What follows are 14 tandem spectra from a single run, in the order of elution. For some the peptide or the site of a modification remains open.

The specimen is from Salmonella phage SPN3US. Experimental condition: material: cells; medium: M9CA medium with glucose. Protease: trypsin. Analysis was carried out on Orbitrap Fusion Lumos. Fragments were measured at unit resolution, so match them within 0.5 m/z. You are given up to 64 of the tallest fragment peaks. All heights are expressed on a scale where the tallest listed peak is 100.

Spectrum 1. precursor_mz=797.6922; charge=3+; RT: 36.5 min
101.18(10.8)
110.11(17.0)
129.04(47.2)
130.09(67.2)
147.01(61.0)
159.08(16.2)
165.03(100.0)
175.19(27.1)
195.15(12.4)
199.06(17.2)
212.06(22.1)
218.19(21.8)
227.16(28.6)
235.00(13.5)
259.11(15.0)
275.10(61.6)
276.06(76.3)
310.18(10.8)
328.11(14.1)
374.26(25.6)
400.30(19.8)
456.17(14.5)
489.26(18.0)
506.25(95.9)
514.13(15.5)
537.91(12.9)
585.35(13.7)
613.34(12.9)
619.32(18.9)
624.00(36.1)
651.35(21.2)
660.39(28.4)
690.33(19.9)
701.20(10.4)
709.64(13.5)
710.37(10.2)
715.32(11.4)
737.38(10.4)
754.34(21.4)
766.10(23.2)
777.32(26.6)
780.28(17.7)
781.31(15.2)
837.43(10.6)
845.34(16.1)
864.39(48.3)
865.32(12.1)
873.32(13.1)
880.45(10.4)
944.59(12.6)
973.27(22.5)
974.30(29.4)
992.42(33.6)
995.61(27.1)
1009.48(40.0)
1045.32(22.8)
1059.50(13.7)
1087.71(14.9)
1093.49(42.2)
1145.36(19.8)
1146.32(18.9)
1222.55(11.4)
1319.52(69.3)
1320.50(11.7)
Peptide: TNDQQDRDGN[Deamidated]GDRAESWAVGAK
Match probability: 0.98
Other possibilities: none found
Intensity explained: 30% | Observed mass: 2390.055 Da | Order not shown by the fragments: T1-D6, R7-D8, G9-N10, G11-D12, A14-E15, S16-W17
Assignments:
y3	275.10
y1	147.01
y1-H2O	129.04
b18^2	1009.48
y12^2	624.00
b17^2	974.30
y4	374.26
b8	973.27
y2	218.19
b10 or y21^2	1145.36
b2-NH3	199.06
imm(W)	159.08
y16^2	845.34
b20^2	1087.71
y14^2	709.64
y10^2	537.91
y6-H2O	613.34
b15^2	837.43
b13^2	737.38

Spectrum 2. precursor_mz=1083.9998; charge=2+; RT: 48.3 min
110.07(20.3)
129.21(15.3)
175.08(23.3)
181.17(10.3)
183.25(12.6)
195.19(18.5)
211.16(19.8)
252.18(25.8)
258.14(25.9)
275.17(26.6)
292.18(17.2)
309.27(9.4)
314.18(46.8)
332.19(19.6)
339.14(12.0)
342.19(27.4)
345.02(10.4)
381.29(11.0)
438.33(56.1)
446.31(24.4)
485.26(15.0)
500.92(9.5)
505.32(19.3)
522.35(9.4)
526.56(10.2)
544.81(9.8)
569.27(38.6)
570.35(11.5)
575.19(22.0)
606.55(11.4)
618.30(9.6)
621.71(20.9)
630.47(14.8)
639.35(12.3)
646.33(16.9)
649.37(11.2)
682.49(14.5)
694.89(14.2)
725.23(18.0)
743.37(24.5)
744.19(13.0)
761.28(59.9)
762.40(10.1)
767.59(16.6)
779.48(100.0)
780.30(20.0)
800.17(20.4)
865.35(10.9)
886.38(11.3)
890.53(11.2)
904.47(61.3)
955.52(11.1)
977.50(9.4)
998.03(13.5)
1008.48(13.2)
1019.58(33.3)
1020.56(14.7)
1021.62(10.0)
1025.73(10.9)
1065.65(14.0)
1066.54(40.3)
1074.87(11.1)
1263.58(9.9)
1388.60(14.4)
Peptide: HGHNEADE[Methyl]PSATQPLMYQK
Match probability: 0.90
Other possibilities: none found
Intensity explained: 55% | Observed mass: 2165.985 Da | Order not shown by the fragments: H1-G2, P9-A11, T12-Q13, Q18-K19
Assignments:
y6	779.48
b8	904.47
b7	761.28
y3	438.33
b3-H2O	314.18
y4	569.27
y2	275.17
y2-NH3	258.14
b7-H2O	743.37
b4	446.31
b5	575.19
y6 13C	780.30
b3	332.19
b2	195.19
b6	646.33
y1-H2O	129.21
y5	682.49
b13	1388.60
b13^2 or y12-H2O^2	694.89
y8	1008.48
y4 13C	570.35
b8-H2O	886.38
y7-NH3	890.53
p-H2O^2	1074.87
b7 13C	762.40
y11	1263.58
a6	618.30

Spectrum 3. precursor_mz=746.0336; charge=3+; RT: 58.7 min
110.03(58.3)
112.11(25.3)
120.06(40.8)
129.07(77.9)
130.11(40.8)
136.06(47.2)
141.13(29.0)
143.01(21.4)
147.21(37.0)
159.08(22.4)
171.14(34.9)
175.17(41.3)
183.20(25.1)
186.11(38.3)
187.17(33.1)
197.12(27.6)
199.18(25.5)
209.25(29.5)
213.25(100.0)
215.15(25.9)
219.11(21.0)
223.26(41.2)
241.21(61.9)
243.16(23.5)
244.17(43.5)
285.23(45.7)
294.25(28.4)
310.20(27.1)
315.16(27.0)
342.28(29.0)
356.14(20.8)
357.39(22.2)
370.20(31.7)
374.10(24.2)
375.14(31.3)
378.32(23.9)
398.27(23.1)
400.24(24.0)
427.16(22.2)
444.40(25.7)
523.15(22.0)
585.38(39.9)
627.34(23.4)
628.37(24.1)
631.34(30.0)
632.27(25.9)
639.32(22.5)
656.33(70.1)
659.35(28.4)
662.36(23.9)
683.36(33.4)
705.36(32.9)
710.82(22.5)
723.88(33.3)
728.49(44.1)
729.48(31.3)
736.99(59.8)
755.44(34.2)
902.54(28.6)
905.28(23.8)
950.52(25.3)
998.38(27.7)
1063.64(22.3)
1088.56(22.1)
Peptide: [Delta:H(2)C(2)]-ITEYEKDENGEFVAHTSLK
Match probability: 0.85
Other possibilities: another sequence or form 0.15
Intensity explained: 40% | Observed mass: 2235.079 Da | Order not shown by the fragments: I1-T2, Y4-E5, D7-N9, G10-E11, H15-L18
Assignments:
a2	213.25
y1-H2O	129.07
y6	656.33
b2	241.21
imm(H)	110.03
imm(Y)	136.06
imm(F)	120.06
y5	585.38
y1	147.21
y7	755.44
y13^2	723.88
b3	370.20
a3	342.28
y8	902.54
y17^2	998.38
a1	112.11
y7^2	378.32
b5	662.36
y2-NH3	243.16
y6-NH3	639.32
y10	1088.56

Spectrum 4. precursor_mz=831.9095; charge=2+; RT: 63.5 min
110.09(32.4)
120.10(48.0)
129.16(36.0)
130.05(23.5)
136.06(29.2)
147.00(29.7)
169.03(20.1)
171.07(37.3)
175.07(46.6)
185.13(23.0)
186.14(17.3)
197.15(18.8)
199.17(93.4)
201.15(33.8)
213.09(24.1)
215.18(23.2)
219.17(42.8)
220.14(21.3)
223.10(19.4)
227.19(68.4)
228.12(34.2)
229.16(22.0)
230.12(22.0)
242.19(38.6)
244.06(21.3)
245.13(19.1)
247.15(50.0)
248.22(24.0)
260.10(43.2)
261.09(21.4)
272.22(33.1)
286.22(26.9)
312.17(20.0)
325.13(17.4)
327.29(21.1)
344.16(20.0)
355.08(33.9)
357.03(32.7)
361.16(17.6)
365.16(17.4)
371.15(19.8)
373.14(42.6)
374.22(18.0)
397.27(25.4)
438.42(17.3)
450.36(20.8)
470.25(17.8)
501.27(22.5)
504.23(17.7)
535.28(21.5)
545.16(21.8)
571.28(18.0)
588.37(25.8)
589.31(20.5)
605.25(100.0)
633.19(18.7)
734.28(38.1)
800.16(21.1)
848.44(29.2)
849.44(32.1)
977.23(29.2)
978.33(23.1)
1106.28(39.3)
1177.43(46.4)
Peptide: LLTSAAQEN[Deamidated]EPFWR
Match probability: 0.90
Other possibilities: LLTSAAQ[Deamidated]ENEPFWR 0.10
The site of the modification is ambiguous.
Intensity explained: 31% | Observed mass: 1661.804 Da | Order not shown by the fragments: T3-A5, P11-F12
Assignments for the first candidate:
y4	605.25
a2	199.17
b2	227.19
imm(F)	120.10
y1	175.07
y9	1177.43
y8	1106.28
y5	734.28
y6	849.44
b4-H2O	397.27
y7	978.33
y2-NH3	344.16
y2	361.16

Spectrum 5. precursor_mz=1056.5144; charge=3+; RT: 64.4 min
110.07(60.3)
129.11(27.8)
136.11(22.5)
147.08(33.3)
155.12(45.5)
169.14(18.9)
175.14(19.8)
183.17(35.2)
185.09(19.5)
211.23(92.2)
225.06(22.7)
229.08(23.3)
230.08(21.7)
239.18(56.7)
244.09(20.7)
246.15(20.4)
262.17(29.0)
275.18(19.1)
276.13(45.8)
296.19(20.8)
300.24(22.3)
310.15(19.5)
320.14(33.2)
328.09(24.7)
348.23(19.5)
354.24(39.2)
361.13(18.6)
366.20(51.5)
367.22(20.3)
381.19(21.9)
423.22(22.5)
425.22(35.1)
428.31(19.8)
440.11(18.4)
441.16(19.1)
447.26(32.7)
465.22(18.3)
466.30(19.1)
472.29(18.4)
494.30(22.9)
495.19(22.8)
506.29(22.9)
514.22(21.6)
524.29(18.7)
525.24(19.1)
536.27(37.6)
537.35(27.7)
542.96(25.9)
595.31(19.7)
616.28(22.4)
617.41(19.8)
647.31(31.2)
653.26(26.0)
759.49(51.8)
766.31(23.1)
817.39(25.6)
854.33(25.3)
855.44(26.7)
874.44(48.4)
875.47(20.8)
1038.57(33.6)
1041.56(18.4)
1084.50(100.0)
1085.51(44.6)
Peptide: [Delta:H(2)C(2)]-IVDSNNNAQQNNTQTQDTAPLGGLGNETVK
Match probability: 0.40
Other possibilities: another sequence or form 0.60
Observed mass: 3166.521 Da
Assignments:
y11	1084.50
a2	211.23
b2	239.18
y9	874.44
y11 13C	1085.51
b3	354.24
y1	147.08
y6	647.31
y1-H2O	129.11
y11^2	542.96
y8	817.39
b8	854.33
y2-NH3	229.08
b7-NH3	766.31
y10^2	494.30
b4-H2O	423.22
y9 13C	875.47
y2	246.15
b4	441.16

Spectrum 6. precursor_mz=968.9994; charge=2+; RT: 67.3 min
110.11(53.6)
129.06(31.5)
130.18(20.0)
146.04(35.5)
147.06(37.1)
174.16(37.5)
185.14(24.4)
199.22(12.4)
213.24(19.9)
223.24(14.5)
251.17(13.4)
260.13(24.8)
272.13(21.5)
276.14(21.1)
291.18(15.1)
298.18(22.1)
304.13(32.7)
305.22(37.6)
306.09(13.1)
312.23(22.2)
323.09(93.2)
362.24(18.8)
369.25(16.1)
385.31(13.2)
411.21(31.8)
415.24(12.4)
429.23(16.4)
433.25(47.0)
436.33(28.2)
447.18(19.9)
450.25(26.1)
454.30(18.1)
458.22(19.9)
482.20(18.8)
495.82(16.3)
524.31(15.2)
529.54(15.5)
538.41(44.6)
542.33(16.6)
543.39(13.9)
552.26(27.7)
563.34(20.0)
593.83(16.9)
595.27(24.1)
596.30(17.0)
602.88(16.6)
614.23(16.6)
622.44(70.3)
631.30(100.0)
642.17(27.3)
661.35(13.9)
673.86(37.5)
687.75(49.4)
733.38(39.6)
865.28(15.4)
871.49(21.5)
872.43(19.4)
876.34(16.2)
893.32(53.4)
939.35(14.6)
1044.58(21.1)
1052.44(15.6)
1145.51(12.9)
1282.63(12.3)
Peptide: NAHIC[Carbamidomethyl]HC[Carbamidomethyl]PITGLIW[Trp->Kynurenin]IK
Match probability: 0.90
Other possibilities: none found
Intensity explained: 42% | Observed mass: 1935.984 Da | Order not shown by the fragments: N1-H3, C5-C7
Assignments:
b11^2	631.30
b3	323.09
imm(H)	110.11
b7	893.32
b12^2	687.75
y3-NH3	433.25
y6	733.38
y1	147.06
y1-H2O	129.06
b4	436.33
b9^2	552.26
y3	450.25
y2	260.13
y9	1044.58
y4	563.34
y10^2 or b10^2	602.88
b8^2	495.82
b7-NH3 or y14^2	876.34
a7	865.28

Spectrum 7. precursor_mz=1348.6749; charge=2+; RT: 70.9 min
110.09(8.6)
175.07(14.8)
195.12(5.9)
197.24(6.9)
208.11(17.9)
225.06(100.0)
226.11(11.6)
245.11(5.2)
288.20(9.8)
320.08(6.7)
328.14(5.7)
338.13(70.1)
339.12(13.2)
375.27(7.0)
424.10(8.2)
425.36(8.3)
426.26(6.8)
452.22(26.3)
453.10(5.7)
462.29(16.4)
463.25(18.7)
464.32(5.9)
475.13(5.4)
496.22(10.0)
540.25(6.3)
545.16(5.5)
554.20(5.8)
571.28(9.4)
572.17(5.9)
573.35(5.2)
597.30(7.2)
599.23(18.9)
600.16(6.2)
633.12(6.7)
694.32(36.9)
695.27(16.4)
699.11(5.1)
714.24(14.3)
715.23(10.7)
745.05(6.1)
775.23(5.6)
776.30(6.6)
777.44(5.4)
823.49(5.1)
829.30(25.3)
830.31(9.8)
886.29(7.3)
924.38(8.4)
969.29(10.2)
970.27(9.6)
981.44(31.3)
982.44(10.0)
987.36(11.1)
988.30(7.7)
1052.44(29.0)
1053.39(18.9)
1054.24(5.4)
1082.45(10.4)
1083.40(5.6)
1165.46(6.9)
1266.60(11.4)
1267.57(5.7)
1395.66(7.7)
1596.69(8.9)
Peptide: SHINFDDGTITVETIAGTEPTAHLR as its M+1 isotope
Match probability: 0.99
Other possibilities: none found
Intensity explained: 72% | Observed mass: 2695.335 Da (M+1 peak) | Order not shown by the fragments: S1-H2, I10-V12
Assignments:
b2	225.06
b3	338.13
y6	694.32
y9	981.44
y10	1052.44
b4	452.22
b7	829.30
b5	599.23
y10 13C	1053.39
y6 13C	695.27
y1	175.07
b6	714.24
y12	1266.60
b9	987.36
b10-H2O	1082.45
b9-H2O	969.29
y4	496.22
y9 13C	982.44
b7 13C	830.31
y2	288.20
a5	571.28
imm(H)	110.09
y8	924.38
y3	425.36
a4	424.10
y13	1395.66
b9 13C	988.30
b8	886.29
y5	597.30
y11	1165.46
b3-H2O	320.08
b5 13C	600.16
b4 13C	453.10
y12 13C	1267.57
y7	823.49

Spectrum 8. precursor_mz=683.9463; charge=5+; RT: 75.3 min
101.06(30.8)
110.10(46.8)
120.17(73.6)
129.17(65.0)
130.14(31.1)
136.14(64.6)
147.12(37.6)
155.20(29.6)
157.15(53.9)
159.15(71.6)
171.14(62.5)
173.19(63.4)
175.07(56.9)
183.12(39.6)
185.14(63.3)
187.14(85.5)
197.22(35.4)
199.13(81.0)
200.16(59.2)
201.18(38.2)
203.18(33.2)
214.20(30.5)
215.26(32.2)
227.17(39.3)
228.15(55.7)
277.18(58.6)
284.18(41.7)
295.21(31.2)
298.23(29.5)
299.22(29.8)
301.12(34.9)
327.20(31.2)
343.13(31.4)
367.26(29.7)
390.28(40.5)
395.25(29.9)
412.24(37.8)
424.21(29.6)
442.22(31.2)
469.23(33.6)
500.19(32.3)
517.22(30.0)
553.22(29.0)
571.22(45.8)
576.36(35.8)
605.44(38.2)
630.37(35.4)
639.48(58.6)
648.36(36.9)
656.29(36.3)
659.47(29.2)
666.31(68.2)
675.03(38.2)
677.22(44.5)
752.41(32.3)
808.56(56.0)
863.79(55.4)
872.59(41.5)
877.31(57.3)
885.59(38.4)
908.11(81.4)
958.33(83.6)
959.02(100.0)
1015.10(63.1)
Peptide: DANDTGSTDVQVALLTAQINHLQGHFAEHK[Carbamidomethyl]K
Match probability: 0.15
Other possibilities: DANDTGSTDVQVALLTAQINHLQGH[Carbamidomethyl]FAEHKK 0.05; DANDTGSTDVQVALLTAQINH[Carbamidomethyl]LQGHFAEHKK 0.05; DANDTGSTDVQVALLTAQINHLQGHFAEH[Carbamidomethyl]KK 0.05; another sequence or form 0.70
The site of the modification is ambiguous.
Observed mass: 3414.695 Da
Assignments for the first candidate:
b2	187.14
y15^2	908.11
imm(F)	120.17
a2	159.15
b9	877.31
imm(H)	110.10
y1	147.12
b3	301.12
y3	469.23
b5	517.22
b11^2	553.22

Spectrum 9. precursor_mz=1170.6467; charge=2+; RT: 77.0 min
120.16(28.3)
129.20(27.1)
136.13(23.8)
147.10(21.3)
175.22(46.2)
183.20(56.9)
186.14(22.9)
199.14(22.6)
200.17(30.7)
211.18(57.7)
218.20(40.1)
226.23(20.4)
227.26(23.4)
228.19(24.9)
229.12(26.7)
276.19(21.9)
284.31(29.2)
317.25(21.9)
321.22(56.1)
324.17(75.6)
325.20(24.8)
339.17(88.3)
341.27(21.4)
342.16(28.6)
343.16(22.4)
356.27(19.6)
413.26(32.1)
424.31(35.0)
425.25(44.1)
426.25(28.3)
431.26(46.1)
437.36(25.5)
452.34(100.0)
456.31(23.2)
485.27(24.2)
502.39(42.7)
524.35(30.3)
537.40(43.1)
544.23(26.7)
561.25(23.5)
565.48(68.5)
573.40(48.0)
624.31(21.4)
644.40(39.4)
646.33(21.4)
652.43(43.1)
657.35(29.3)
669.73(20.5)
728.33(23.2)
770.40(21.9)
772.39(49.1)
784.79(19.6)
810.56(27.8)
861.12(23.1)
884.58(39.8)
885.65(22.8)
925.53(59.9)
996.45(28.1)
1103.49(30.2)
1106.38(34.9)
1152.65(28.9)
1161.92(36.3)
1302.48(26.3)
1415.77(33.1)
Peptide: KPLIISGTN[Deamidated]AGSSEVIQAAANVAK
Match probability: 0.98
Other possibilities: none found
Intensity explained: 50% | Observed mass: 2339.279 Da | Order not shown by the fragments: K1-P2, G7-T8, G11-I16
Assignments:
b4	452.34
b3	339.17
b5	565.48
b9	925.53
b3-H2O	321.22
y8	772.39
y6	573.40
y4	431.26
a5	537.40
b6	652.43
y5	502.39
y2	218.20
b18^2	884.58
y7	644.40
p-H2O^2	1161.92
a4	424.31
y15	1415.77
y4-H2O	413.26
y2-H2O	200.17
b10	996.45
b8	810.56
y1-H2O	129.20
y5-NH3	485.27
y3	317.25
y1	147.10
b2	226.23

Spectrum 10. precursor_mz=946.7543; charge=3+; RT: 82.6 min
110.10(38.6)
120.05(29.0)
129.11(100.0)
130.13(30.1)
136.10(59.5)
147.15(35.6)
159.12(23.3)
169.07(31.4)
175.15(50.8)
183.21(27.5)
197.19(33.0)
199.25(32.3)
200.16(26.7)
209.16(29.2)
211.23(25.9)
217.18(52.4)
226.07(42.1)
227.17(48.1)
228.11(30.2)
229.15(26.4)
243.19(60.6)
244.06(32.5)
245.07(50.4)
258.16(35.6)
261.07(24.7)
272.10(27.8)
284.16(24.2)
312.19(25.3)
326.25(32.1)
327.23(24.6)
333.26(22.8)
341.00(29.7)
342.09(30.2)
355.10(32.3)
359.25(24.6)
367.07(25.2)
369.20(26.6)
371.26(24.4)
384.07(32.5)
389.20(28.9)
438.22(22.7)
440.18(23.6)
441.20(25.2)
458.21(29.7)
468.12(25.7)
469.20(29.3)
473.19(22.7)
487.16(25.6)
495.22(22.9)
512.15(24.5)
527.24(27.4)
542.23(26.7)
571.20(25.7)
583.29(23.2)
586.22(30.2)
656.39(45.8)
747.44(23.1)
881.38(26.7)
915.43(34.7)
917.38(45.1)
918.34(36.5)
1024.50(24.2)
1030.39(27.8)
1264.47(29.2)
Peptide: FPAFTGEMPNGDQYYGFPAENDELK as its M+1 isotope
Match probability: 0.90
Other possibilities: none found
Intensity explained: 29% | Observed mass: 2837.241 Da (M+1 peak) | Order not shown by the fragments: F1-P2, A3-M8, P9-D12, Q13-F17, P18-A19, E20-D22, E23-L24
Assignments:
y1-H2O	129.11
imm(Y)	136.10
a2	217.18
b2	245.07
b2-H2O	227.17
y1	147.15
y8	915.43
y8^2	458.21
b12	1264.47
imm(F)	120.05
y3	389.20
b8	881.38
y4-NH3	487.16
y3-H2O	371.26
y6	747.44

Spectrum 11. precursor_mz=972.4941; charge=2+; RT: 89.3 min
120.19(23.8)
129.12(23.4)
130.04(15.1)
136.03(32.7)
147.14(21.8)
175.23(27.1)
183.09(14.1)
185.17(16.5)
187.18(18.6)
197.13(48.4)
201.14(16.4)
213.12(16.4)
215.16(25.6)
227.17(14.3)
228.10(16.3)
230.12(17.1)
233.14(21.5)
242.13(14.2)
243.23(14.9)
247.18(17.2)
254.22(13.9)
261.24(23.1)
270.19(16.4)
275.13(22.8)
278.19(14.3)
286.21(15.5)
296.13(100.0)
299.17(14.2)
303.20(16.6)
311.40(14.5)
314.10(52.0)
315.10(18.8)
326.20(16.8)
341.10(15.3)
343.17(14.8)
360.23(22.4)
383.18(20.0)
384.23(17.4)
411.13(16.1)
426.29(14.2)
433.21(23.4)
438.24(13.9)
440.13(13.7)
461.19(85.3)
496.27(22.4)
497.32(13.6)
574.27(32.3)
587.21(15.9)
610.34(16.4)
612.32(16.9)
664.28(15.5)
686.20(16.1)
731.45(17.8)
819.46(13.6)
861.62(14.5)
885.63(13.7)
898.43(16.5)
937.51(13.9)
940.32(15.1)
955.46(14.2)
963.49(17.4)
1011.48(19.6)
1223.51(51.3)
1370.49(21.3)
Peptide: [Acetyl]-ATVFIFPDLNTGNTTYK
Match probability: 0.90
Other possibilities: none found
Intensity explained: 46% | Observed mass: 1942.974 Da | Order not shown by the fragments: A1-T2, P7-D8, N10-T14, T15-Y16
Assignments:
b3-H2O	296.13
b4	461.19
b3	314.10
y11	1223.51
b2-H2O	197.13
imm(Y)	136.03
b5	574.27
b2	215.16
y1-H2O	129.12
a4	433.21
y1	147.14
y12	1370.49
y9	1011.48
a2	187.18
p-H2O^2	963.49
y11^2	612.32
y8	898.43
y3	411.13
a3	286.21

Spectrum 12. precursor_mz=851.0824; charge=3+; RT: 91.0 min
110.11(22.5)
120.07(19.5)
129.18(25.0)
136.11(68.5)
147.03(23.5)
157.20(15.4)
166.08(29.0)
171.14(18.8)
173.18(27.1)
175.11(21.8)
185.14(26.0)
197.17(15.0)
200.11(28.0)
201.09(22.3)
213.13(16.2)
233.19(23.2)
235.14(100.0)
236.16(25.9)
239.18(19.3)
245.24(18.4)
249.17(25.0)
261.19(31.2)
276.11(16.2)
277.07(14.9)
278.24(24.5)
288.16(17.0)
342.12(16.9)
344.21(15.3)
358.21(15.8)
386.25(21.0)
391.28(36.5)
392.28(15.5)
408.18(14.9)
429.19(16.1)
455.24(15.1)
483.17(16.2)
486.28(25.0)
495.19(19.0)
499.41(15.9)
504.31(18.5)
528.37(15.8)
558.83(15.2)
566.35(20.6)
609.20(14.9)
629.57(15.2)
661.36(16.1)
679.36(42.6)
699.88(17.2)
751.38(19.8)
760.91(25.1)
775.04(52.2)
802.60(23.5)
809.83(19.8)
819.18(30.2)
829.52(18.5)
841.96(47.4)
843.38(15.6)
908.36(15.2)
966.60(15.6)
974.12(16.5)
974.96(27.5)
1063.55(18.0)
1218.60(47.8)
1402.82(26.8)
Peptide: HELDIAPPEPPYQ[Deamidated]PDEIYDALK
Match probability: 0.40
Other possibilities: HELDIAPPEPPYQPDEIYDALK as its M+1 isotope 0.15; another sequence or form 0.45
Deamidation and a 13C precursor both add about 1 Da.
Observed mass: 2550.225 Da
Assignments for the first candidate:
imm(Y)	136.11
y13^2	775.04
b15-H2O^2	841.96
b6	679.36
y3^2	166.08
y1-H2O	129.18
b2-H2O	249.17
y1	147.03
imm(H)	110.11
b4	495.19
y9	1063.55
b6-H2O	661.36
y4-NH3	429.19
y8	966.60
y5	609.20

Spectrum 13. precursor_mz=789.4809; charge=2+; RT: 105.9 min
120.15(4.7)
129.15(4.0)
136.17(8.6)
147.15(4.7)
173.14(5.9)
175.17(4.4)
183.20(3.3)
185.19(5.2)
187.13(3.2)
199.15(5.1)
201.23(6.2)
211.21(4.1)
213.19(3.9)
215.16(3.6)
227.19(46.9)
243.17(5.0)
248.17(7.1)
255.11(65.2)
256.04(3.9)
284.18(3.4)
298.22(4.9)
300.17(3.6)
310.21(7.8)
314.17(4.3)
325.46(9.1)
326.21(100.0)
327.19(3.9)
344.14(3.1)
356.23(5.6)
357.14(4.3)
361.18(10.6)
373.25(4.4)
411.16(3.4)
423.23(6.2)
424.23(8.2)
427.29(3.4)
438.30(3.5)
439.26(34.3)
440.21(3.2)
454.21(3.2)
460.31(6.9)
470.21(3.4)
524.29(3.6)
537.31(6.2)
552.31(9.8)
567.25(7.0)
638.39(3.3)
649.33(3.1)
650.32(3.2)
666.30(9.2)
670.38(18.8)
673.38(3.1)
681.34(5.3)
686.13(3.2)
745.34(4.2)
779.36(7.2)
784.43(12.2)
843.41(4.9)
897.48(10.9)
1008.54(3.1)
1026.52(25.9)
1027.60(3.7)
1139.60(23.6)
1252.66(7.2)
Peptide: [Delta:H(2)C(2)]-DLALIEINPLVITK
Match probability: 0.90
Other possibilities: none found
Intensity explained: 67% | Observed mass: 1576.947 Da | Order not shown by the fragments: D1-L2, P9-L10
Assignments:
b3	326.21
b2	255.11
a2	227.19
b4	439.26
y9	1026.52
y10	1139.60
y6	670.38
y7	784.43
y8	897.48
y3	361.18
b5	552.31
y11	1252.66
y2	248.17
y4	460.31
b6	681.34
a3	298.22
y1	147.15
y9 13C	1027.60
a5	524.29
a4	411.16
b4 13C	440.21
y3-NH3	344.14
y9-H2O	1008.54

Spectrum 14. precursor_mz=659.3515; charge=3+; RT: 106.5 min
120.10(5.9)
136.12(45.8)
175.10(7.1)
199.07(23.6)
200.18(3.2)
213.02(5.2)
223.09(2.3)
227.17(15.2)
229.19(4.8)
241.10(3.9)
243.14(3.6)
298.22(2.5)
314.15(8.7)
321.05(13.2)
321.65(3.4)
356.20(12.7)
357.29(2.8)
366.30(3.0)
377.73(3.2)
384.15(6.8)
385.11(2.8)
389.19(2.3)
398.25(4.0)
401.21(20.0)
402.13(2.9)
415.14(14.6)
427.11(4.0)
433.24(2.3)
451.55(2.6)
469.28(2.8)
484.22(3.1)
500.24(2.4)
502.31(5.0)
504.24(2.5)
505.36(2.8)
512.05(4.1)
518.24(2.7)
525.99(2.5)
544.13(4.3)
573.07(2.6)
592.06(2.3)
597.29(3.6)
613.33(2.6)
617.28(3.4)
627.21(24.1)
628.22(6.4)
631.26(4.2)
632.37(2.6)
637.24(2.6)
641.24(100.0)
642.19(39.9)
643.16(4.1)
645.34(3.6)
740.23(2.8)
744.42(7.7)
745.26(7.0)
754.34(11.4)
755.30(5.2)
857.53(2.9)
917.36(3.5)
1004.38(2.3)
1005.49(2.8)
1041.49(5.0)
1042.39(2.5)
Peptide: IIELAGFLDSYIPE[Methyl]PER
Match probability: 0.50
Other possibilities: IIELAGFLDSYIPEPE[Methyl]R 0.40
The site of the modification is ambiguous.
Observed mass: 1975.033 Da
Assignments for the first candidate:
y5	641.24
imm(Y)	136.12
y5 13C	642.19
a2	199.07
y3	401.21
b2	227.17
y5^2	321.05
b3	356.20
y6 or y13^2	754.34
b7	744.42
y1	175.10
y3-NH3	384.15
imm(F)	120.10
b6	597.29
y7	917.36
y6^2	377.73
y3 13C	402.13
b8	857.53
b4	469.28
b3 13C	357.29